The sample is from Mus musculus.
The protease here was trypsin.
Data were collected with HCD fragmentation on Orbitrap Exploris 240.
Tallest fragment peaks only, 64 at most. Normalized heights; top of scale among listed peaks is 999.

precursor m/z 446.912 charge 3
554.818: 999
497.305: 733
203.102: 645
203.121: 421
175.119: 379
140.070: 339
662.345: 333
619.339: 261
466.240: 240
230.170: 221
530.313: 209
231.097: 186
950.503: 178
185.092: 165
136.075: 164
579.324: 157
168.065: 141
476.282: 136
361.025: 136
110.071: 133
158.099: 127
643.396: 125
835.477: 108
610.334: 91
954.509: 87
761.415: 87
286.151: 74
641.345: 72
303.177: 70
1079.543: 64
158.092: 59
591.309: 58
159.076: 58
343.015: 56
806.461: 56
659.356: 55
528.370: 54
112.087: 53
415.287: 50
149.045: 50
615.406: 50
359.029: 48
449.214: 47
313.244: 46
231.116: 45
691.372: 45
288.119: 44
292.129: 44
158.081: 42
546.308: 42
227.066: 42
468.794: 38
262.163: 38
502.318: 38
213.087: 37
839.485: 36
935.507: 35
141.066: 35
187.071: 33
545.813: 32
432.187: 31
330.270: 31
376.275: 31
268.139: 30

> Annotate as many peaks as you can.
175.119: y(1)+ +R, 303.177: y(2)+ +Q, 466.240: y(3)+ +Y, 579.324: y(4)+ +I, 468.794: y(5)++ +K[+229.1629], 497.305: y(6)++ +G, 554.818: y(7)++ +D, 619.339: y(8)++ +E, 231.097: b(2)+ +TE, 158.092: y(1)-NH3+, 286.151: y(2)-NH3+, 449.214: y(3)-NH3+, 545.813: y(7)-H2O++, 546.308: y(7)-NH3++, 610.334: y(8)-H2O++, 213.087: b(2)-H2O+, 203.102: a(2)+, 292.129: int. YQ, 415.287: int. GK[+229.1629], 528.370: int. GK[+229.1629]I, 530.313: int. DGK[+229.1629], 643.396: int. DGK[+229.1629]I, 659.356: int. EDGK[+229.1629], 112.087: imm R-NH3, 136.075: imm Y, 230.170: cleaved tag

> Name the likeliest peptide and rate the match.
TEDGK[+229.1629]IYQR
Probability: 0.99

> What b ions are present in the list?
b2.

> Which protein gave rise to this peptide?
Succinate dehydrogenase [ubiquinone] flavoprotein subunit, mitochondrial (Sdha, Q8K2B3), residues 163 to 171.

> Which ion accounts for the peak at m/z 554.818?
Ion y(7)++ is the peak at m/z 554.818: the last 7 residues (DGKIYQR), charge 2+.